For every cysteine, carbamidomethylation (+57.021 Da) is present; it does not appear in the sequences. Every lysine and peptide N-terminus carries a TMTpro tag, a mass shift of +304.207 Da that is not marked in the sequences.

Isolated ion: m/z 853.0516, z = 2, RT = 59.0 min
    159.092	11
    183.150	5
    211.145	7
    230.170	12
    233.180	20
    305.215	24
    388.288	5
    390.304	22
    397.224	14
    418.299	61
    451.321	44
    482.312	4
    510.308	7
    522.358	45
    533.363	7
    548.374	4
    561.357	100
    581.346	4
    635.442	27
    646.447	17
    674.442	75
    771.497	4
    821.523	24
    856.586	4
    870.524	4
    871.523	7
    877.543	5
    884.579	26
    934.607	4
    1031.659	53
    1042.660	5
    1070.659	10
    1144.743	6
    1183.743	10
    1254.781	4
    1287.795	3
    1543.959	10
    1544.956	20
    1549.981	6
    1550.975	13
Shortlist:
1. LE[Methyl]LPLWLAK	90%
PTMs: methylation on E2; Formula: C71[13C]14H139N13[15N]4O18; Mass error: +3.0 ppm; Cleavages seen: 8 of 8; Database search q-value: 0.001; Protein: DNA replication complex GINS protein PSF3 (GINS3, Q9BRX5); Organism: Homo sapiens; Measured neutral mass: 1704.089 Da; Order not shown by the fragments: none
Fragment ions:
    159.092	11 W immonium
    183.150	5 int(LP-CO)
    211.145	7 int(LP)
    230.170	12 ?
    233.180	20 ?
    305.215	24 tag ion
    388.288	5 ?
    390.304	22 a1+
    397.224	14 int(PLW)
    418.299	61 b1+
    451.321	44 y1+
    482.312	4 ?
    510.308	7 int(LPLW)
    522.358	45 y2+
    533.363	7 a2+
    548.374	4 ?
    561.357	100 b2+
    581.346	4 int(PLWLA)
    635.442	27 y3+
    646.447	17 a3+
    674.442	75 b3+
    771.497	4 b4+
    821.523	24 y4+
    856.586	4 a5+
    870.524	4 ?
    871.523	7 ?
    877.543	5 ?
    884.579	26 b5+
    934.607	4 y5+
    1031.659	53 y6+
    1042.660	5 a6+
    1070.659	10 b6+
    1144.743	6 y7+
    1183.743	10 b7+
    1254.781	4 b8+
    1287.795	3 y8+
    1543.959	10 ?
    1544.956	20 ?
    1549.981	6 ?
    1550.975	13 ?

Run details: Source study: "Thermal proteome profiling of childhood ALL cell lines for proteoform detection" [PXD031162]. The sample analysed here came from Homo sapiens. Experimental condition: material: cells; health: childhood B cell precursor acute lymphoblastic leukemia; extract: soluble protein after heat treatment; fraction: 56. The digesting enzyme was trypsin. Precursors were fragmented using HCD; instrument: Q Exactive HF.